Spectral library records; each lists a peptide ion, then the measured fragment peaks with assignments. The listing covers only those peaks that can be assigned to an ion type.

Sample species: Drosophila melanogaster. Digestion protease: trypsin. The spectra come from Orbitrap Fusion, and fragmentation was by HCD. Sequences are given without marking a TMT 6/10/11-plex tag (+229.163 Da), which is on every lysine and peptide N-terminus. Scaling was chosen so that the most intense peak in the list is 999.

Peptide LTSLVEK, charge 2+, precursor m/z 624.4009
230.170 999 tag ion
315.258 223 a(1)
343.253 338 b(1)
376.274 416 y(1)
416.306 29 a(2)
426.290 21 b(2)-H2O
444.301 155 b(2)
487.306 40 y(2)-H2O
503.337 28 a(3)
505.317 272 y(2)
513.322 40 b(3)-H2O
531.332 206 b(3)
604.385 217 y(3)
615.395 89 precursor-H2O 2+
616.421 84 a(4)
626.406 50 b(4)-H2O
644.416 279 b(4)
715.489 22 a(5)
717.468 105 y(4)
743.484 224 b(5)
804.500 189 y(5)
872.527 158 b(6)
905.548 374 y(6)
Chance of being right: 99%

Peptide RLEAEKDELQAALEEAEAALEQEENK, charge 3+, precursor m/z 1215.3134
230.170 999 tag ion
272.124 74 internal AEA
376.275 413 y(1)
386.271 143 b(1)
473.292 74 y(2)-NH3
490.318 555 y(2)
619.361 482 y(3)
628.397 220 b(3)
642.371 101 b(7)-NH3 2+
650.884 863 b(7) 2+
715.406 306 b(8) 2+
748.404 428 y(4)
771.948 196 b(9) 2+
827.465 103 b(10)-NH3 2+
828.477 225 b(5)
835.977 586 b(10) 2+
858.451 89 y(5)-H2O
859.434 166 y(5)-NH3
862.983 107 b(11)-NH3 2+
871.496 512 b(11) 2+
876.462 498 y(5)
898.502 135 b(12)-NH3 2+
907.014 608 b(12) 2+
907.516 751 b(12) 2+ isotope
963.556 286 b(13) 2+
987.494 112 y(16) 2+
1005.505 561 y(6)
1028.077 389 b(14) 2+
1084.089 78 b(15)-NH3 2+
1092.598 383 b(15) 2+
1093.100 583 b(15) 2+ isotope
1118.588 416 y(7)
1128.117 212 b(16) 2+
1128.619 348 b(16) 2+ isotope
1184.131 86 b(17)-NH3 2+
1189.625 383 y(8)
1192.638 386 b(17) 2+
1209.644 102 precursor-NH3 3+
1228.157 215 b(18) 2+
1228.658 374 b(18) 2+ isotope
1260.663 334 y(9)
1263.675 170 b(19) 2+
1264.177 306 b(19) 2+ isotope
1300.762 203 b(7)
1389.704 158 y(10)
1460.742 163 y(11)
1589.784 91 y(12)
1718.827 76 y(13)
Chance of being right: 99%

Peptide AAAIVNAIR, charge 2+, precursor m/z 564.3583
157.133 52 internal AI-CO
158.092 128 y(1)-NH3
175.119 689 y(1)
185.128 37 internal AI
186.087 46 internal NA
214.118 135 internal VN
230.170 600 tag ion
256.165 36 internal AAI
271.176 146 y(2)-NH3
273.212 204 a(1)
285.155 76 internal VNA
288.202 60 y(2)
299.171 49 internal NAI
301.207 296 b(1)
327.202 37 internal IVN
342.213 62 y(3)-NH3
344.248 59 a(2)
359.239 68 y(3)
372.243 242 b(2)
398.238 49 internal AIVN
415.286 47 a(3)
443.281 555 b(3)
456.255 111 y(4)-NH3
473.282 67 y(4)
528.370 81 a(4)
555.324 32 y(5)-NH3
555.354 51 precursor-H2O 2+
555.844 40 precursor-NH3 2+
556.365 999 b(4)
572.350 110 y(5)
655.433 578 b(5)
685.434 111 y(6)
741.481 40 a(6)
756.471 204 y(7)
769.476 502 b(6)
812.518 46 a(7)
827.509 407 y(8)
840.513 473 b(7)
953.597 44 b(8)
Chance of being right: 99%

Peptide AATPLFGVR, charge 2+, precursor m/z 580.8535
120.081 351 F immonium
157.097 62 internal GV
158.093 215 y(1)-NH3
175.119 810 y(1)
183.149 83 internal PL-CO
205.097 68 internal FG
211.144 115 internal PL
230.170 833 tag ion
257.161 135 y(2)-NH3
273.212 294 a(1)
301.207 446 b(1)
304.165 40 internal FGV
314.182 207 y(3)-NH3
331.209 102 y(3)
344.249 129 a(2)
358.212 79 internal PLF
372.244 443 b(2)
415.234 104 internal PLFG
445.297 144 a(3)
455.282 168 b(3)-H2O
461.251 240 y(4)-NH3
473.292 999 b(3)
478.277 91 y(4)
514.303 82 internal PLFGV
552.335 54 b(4)-H2O
571.848 122 precursor-H2O 2+
655.435 238 a(5)
671.388 165 y(6)-NH3
683.430 919 b(5)
688.415 471 y(6)
789.463 186 y(7)
802.504 127 a(6)
830.499 246 b(6)
860.500 423 y(8)
887.519 575 b(7)
958.594 44 a(8)
986.592 51 b(8)
Chance of being right: 99%

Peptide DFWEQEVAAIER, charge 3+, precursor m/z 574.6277
157.134 32 internal AI-CO
158.092 37 y(1)-NH3
159.092 222 W immonium
171.113 33 internal VA
175.119 314 y(1)
185.128 27 internal AI
230.113 35 internal EQ-CO
230.170 64 tag ion
240.098 153 internal EQ-H2O
242.150 53 internal VAA
243.134 43 internal IE
256.165 33 internal AAI
258.108 130 internal EQ
287.135 116 y(2)-NH3
304.161 87 y(2)
345.197 336 b(1)
371.192 31 internal EVAA
400.219 60 y(3)-NH3
417.245 175 y(3)
449.243 44 y(8)-H2O 2+
464.270 210 a(2)
471.256 31 y(4)-NH3
488.282 425 y(4)
492.265 710 b(2)
542.293 31 y(5)-NH3
559.320 999 y(5)
650.352 231 a(3)
658.388 576 y(6)
678.343 683 b(3)
769.420 64 y(7)-H2O
779.392 163 a(4)
787.431 362 y(7)
807.387 675 b(4)
898.463 103 y(8)-NH3
907.451 60 a(5)
915.489 155 y(8)
935.446 259 b(5)
1036.494 55 a(6)
1047.463 33 b(6)-NH3
1064.488 205 b(6)
Chance of being right: 99%

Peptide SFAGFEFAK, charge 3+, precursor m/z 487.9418
120.081 999 F immonium
177.102 40 internal GF-CO
191.118 39 internal FA-CO
205.097 15 internal GF
219.112 13 internal FA
230.170 206 tag ion
249.123 43 internal FE-CO
277.118 36 internal FE
289.207 23 a(1)
317.201 102 b(1)
359.249 15 y(1)-NH3
376.275 593 y(1)
436.275 54 a(2)
446.259 15 b(2)-H2O
447.312 709 y(2)
464.270 182 b(2)
507.312 62 a(3)
535.307 264 b(3)
564.333 45 a(4)
574.318 17 b(4)-H2O
592.328 886 b(4)
594.380 375 y(3)
705.412 71 y(4)-H2O
711.401 292 a(5)
723.423 72 y(4)
739.396 301 b(5)
840.444 92 a(6)
868.439 254 b(6)
Chance of being right: 99%